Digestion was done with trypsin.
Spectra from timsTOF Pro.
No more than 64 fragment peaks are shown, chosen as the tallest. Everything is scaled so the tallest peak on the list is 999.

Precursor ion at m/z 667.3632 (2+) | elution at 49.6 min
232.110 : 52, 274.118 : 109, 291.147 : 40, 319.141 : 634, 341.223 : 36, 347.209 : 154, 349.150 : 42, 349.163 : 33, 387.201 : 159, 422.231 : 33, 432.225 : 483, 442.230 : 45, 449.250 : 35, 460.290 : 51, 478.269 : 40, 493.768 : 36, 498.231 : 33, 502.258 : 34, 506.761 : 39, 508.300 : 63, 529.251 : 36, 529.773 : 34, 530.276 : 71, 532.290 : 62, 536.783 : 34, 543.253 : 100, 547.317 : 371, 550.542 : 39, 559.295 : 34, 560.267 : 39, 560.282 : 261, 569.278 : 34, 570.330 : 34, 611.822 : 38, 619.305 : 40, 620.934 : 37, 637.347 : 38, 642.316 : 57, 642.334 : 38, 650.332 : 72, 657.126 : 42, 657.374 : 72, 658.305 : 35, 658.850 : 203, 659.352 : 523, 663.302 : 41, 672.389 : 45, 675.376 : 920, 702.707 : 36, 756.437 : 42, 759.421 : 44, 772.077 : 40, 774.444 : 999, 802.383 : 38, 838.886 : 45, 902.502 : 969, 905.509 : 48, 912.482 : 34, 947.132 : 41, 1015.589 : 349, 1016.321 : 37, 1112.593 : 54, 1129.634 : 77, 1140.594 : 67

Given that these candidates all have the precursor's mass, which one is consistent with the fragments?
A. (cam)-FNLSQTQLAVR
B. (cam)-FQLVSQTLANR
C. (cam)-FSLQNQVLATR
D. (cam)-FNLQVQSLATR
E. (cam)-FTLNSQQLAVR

(cam)-FNLQVQSLATR, candidate D. Looking at matched b and y ions, we get 6 for A, 1 for B, 3 for C, 13 for D and 1 for E.

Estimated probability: 0.90
Labelled peaks: 291.147 (a2) | 319.141 (b2) | 347.209 (y3) | 432.225 (b3) | 460.290 (y4) | 508.300 (y9²⁺) | 532.290 (a4) | 543.253 (b4-NH3) | 547.317 (y5) | 560.282 (b4) | 642.316 (b5-NH3) | 657.374 (y6-H2O) | 658.850 (precursor-NH3²⁺) | 659.352 (b5) | 675.376 (y6) | 756.437 (y7-H2O) | 774.444 (y7) | 902.502 (y8) | 1015.589 (y9) | 1112.593 (y10-NH3) | 1129.634 (y10)